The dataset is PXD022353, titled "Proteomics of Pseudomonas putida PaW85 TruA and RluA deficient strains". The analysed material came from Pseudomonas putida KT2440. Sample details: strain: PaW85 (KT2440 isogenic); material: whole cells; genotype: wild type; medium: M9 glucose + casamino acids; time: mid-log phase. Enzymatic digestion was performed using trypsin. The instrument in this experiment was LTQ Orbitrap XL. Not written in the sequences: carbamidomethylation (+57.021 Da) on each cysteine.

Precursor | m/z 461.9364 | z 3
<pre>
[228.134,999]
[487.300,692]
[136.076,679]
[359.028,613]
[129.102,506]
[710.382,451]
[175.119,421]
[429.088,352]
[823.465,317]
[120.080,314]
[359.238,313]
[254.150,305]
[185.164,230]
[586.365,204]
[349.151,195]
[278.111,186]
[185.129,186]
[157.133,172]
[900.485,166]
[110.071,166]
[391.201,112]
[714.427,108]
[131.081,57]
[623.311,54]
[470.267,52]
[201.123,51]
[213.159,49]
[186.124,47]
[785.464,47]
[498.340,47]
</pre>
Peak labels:
175.119: y1
359.238: y3
487.300: y4
586.365: y5
714.427: y7
785.464: y8
900.485: y9
470.267: y4-NH3
254.150: b3-H2O
131.081: a2
228.134: GAV internal
Peptide call: GTLVLDAGAVQALR, 99%
Formula: C60H106N18O19
Monoisotopic mass: 1382.7882 Da
Mass error: -0.6 ppm
Explained intensity: 42%
Cleavages seen: 7 of 13
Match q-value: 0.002
Observed mass: 1382.787 Da